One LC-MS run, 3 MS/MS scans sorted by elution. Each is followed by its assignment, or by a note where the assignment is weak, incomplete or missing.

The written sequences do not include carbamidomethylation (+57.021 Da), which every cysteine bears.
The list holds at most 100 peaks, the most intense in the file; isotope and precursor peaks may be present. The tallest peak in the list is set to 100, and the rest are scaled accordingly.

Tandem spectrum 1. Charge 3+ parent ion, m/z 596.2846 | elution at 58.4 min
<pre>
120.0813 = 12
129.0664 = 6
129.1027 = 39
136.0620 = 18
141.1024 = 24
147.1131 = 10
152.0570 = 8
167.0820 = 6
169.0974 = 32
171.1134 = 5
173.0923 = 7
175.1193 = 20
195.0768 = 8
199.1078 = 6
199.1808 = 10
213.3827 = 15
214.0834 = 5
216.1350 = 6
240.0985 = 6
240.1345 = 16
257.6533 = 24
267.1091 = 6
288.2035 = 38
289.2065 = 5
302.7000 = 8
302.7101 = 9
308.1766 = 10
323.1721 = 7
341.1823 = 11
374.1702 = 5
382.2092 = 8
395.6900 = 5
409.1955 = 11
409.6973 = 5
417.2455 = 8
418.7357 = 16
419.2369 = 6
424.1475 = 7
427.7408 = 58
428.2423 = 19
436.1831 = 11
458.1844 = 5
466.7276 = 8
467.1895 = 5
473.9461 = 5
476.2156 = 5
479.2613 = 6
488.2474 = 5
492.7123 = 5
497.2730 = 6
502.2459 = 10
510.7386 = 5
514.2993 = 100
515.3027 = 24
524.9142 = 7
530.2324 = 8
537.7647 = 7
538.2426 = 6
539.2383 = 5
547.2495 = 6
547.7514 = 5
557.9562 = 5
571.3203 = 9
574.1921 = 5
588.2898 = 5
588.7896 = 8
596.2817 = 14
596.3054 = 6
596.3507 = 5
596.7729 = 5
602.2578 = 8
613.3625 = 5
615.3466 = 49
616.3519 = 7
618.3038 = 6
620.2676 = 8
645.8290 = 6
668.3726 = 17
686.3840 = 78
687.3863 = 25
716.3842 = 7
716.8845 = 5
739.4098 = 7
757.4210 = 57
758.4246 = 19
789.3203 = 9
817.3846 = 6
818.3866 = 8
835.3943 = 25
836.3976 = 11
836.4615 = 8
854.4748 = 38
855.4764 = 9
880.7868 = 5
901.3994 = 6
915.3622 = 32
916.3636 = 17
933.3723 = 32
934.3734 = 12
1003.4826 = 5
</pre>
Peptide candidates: {"KSPS[+79.9663]PPDGSPAATPEIR": "98%"}
Mass error: +1.2 ppm
Explained intensity: 71%
Source protein: Myc box-dependent-interacting protein 1 (BIN1, O00499)
Protein positions: 295-311
Protein's organism: Homo sapiens
Peaks accounted for:
* 141.1024 = int(PA-CO)
* 169.0974 = int(PA)
* 173.0923 = int(AT)
* 175.1193 = y1
* 199.1078 = b2-NH3
* 216.1350 = b2
* 240.1345 = b5-H3PO4(2+)
* 257.6533 = y4(2+)
* 288.2035 = y2
* 289.2065 = y2 isotope
* 308.1766 = y5(2+)
* 341.1823 = int(PAAT)
* 382.2092 = b4-H3PO4
* 417.2455 = y3
* 418.7357 = y8-H2O(2+)
* 419.2369 = y8-H2O(2+) isotope
* 427.7408 = y8(2+)
* 428.2423 = y8(2+) isotope
* 458.1844 = b9-H2O(2+)
* 466.7276 = b10-H3PO4(2+)
* 467.1895 = b9(2+)
* 479.2613 = b5-H3PO4
* 497.2730 = y4-NH3
* 502.2459 = b11-H3PO4(2+)
* 514.2993 = y4
* 515.3027 = y4 isotope
* 537.7647 = b12-H3PO4(2+)
* 574.1921 = int(PS[+79.9663]PPD)
* 588.2898 = b13-H3PO4(2+)
* 596.2817 = precursor(3+)
* 615.3466 = y5
* 616.3519 = y5 isotope
* 668.3726 = y6-H2O
* 686.3840 = y6
* 687.3863 = y6 isotope
* 739.4098 = y7-H2O
* 757.4210 = y7
* 758.4246 = y7 isotope
* 789.3203 = b7
* 835.3943 = b9-H3PO4
* 836.3976 = b9-H3PO4 isotope
* 836.4615 = y8-H2O
* 854.4748 = y8
* 855.4764 = y8 isotope
* 915.3622 = b9-H2O
* 916.3636 = b9-H2O isotope
* 933.3723 = b9
* 934.3734 = b9 isotope
* 1003.4826 = b11-H3PO4

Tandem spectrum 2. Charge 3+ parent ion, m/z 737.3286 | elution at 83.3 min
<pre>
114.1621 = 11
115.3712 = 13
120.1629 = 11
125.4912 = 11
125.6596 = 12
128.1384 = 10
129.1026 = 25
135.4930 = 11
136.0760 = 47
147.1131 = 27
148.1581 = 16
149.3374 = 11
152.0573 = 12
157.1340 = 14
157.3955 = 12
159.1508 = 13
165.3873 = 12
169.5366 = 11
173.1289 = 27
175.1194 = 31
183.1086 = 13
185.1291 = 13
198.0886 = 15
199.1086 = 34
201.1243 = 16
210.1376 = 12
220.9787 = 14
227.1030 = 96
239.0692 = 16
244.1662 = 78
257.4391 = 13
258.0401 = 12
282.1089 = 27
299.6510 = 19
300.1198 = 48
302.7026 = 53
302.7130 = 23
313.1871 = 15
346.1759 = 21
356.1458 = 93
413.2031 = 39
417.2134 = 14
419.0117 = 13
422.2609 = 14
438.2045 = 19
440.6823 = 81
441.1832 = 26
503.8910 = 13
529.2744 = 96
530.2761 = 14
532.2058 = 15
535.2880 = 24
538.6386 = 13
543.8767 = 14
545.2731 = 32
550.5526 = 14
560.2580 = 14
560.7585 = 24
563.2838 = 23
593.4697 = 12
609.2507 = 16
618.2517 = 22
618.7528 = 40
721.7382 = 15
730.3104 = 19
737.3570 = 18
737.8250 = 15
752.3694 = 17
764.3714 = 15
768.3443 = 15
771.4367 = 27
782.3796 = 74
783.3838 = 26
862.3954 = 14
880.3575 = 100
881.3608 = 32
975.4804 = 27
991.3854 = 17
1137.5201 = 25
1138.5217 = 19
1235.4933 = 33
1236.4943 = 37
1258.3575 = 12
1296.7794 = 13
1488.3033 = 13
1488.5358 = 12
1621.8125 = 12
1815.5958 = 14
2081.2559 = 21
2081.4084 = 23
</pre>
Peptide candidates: {"LAQSYPSDLPEEPSS[+79.9663]PQER": "90%"}
Mass error: +2.9 ppm
Explained intensity: 49%
Source protein: Microtubule-associated protein 2 (MAP2, P11137)
Protein positions: 640-658
Protein's organism: Homo sapiens
Peaks accounted for:
* 136.0760 = Imm-Y
* 157.1340 = a2
* 175.1194 = y1
* 185.1291 = b2
* 282.1089 = int(PSD-H2O)
* 299.6510 = y5-H3PO4(2+)
* 300.1198 = int(PSD)
* 313.1871 = b3
* 356.1458 = int(PEE)
* 413.2031 = int(PSDL)
* 440.6823 = y7(2+)
* 441.1832 = y7(2+) isotope
* 529.2744 = y4
* 530.2761 = y4 isotope
* 535.2880 = a5
* 545.2731 = b5-H2O
* 563.2838 = b5
* 609.2507 = y10-H2O(2+)
* 618.2517 = y10(2+)
* 782.3796 = y7-H3PO4
* 783.3838 = y7-H3PO4 isotope
* 862.3954 = b8
* 880.3575 = y7
* 881.3608 = y7 isotope
* 975.4804 = b9
* 991.3854 = y8-H2O
* 1137.5201 = y10-H3PO4
* 1138.5217 = y10-H3PO4 isotope
* 1235.4933 = y10
* 1236.4943 = y10 isotope

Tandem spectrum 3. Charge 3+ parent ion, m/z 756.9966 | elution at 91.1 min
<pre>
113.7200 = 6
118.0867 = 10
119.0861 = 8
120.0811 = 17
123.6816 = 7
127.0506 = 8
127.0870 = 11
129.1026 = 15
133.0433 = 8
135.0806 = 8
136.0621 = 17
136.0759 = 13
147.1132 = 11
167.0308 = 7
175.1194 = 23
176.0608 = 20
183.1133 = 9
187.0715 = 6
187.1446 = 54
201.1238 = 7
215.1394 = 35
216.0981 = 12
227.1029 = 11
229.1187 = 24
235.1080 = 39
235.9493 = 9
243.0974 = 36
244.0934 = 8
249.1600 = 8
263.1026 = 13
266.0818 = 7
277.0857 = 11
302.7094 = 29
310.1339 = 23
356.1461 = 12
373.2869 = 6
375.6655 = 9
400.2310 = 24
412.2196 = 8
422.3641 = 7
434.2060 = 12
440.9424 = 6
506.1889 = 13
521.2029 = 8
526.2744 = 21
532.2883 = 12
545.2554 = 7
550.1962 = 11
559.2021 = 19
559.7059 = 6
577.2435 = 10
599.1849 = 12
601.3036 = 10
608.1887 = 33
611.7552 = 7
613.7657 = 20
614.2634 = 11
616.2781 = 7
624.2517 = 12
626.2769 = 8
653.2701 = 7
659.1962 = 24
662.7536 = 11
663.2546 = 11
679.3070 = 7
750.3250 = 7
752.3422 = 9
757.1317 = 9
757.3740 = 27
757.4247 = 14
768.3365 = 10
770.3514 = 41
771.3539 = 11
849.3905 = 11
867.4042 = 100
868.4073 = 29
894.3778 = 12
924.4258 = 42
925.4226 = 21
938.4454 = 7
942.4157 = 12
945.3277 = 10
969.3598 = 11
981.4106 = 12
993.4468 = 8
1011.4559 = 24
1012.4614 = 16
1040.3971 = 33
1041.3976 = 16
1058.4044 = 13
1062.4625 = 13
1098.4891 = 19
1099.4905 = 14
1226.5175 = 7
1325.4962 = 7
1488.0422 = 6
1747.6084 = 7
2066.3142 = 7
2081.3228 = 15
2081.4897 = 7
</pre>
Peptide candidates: {"TLS[+79.9663]QSSESGTLSSGPPGHTMEV": "25%", "TLSQSS[+79.9663]ESGTLSSGPPGHTMEV": "20%", "TLSQS[+79.9663]SESGTLSSGPPGHTMEV": "20%", "TLSQSSES[+79.9663]GTLSSGPPGHTMEV": "20%"}
The fragments leave the site open.
Source protein: Protein NDRG2 (NDRG2, Q9UN36)
Protein positions: 348-369
Protein's organism: Homo sapiens
Peaks accounted for for the first candidate:
* 118.0867 = y1
* 187.1446 = a2
* 215.1394 = b2
* 229.1187 = y2-H2O
* 412.2196 = b4-H3PO4
* 434.2060 = y8(2+)
* 616.2781 = y5
* 653.2701 = int(PGHTME)
* 752.3422 = y7-H2O
* 770.3514 = y7
* 771.3539 = y7 isotope
* 849.3905 = y8-H2O
* 867.4042 = y8
* 868.4073 = y8 isotope
* 924.4258 = y9
* 925.4226 = y9 isotope
* 993.4468 = y10-H2O
* 1011.4559 = y10
* 1012.4614 = y10 isotope
* 1040.3971 = b10-H2O
* 1041.3976 = b10-H2O isotope
* 1058.4044 = b10
* 1098.4891 = y11
* 1099.4905 = y11 isotope

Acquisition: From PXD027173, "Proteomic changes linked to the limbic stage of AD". Species: Homo sapiens. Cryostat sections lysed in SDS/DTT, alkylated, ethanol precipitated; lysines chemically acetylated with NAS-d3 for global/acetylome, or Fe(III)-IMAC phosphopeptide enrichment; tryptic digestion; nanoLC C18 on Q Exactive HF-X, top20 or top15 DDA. Recorded for this sample: material: brain tissue, hippocampal formation; clinical group: Alzheimer's disease (Braak stage III-IV); extract: Fe(III)-IMAC phosphopeptide enrichment. Proteins were proteolysed with trypsin. Fragmentation was done with HCD.